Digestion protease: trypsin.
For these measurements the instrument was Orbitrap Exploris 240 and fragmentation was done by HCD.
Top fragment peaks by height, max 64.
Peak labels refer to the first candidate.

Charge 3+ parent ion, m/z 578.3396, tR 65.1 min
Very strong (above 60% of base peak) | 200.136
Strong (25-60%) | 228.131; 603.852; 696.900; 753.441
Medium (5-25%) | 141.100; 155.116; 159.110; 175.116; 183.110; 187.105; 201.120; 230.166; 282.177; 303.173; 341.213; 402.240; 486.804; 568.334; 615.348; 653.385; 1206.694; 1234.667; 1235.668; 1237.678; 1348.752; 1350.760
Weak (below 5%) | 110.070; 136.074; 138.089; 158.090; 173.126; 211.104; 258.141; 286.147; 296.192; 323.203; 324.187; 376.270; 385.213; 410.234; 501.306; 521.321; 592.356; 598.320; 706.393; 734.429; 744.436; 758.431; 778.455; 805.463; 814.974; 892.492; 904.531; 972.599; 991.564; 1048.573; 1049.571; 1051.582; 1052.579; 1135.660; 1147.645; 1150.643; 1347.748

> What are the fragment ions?
y1 175.116
y3 303.173
y4 402.240
y5 501.306
y6 615.348
y7 972.599
y7++ 486.804
y8 1135.660
y8++ 568.334
y9 1206.694
y9++ 603.852
y10++ 653.385
y11++ 696.900
y12++ 753.441
b2 228.131
b3 341.213
b12++ 744.436
y1-NH3 158.090
y3-NH3 286.147
y4-NH3 385.213
y6-NH3 598.320
b2-NH3 211.104
b3-H2O 323.203
b3-NH3 324.187
b4-H2O 410.234
a2 200.136
int SV-CO 159.110
int LS-CO 173.126
int LS-H2O 183.110
int SV 187.105
int LS 201.120
int SVA 258.141
int YK[TMT6plex] 521.321
int AYK[TMT6plex] 592.356
int AYK[TMT6plex]N 706.393
int YK[TMT6plex]NV 734.429
Imm-Y 136.074
whole tag 230.166

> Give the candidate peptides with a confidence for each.
NLLSVAYK[TMT6plex]NVVGAR (very high)

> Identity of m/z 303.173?
Peak at m/z 303.173, assigned y3: the last 3 residues (GAR), charge 1+.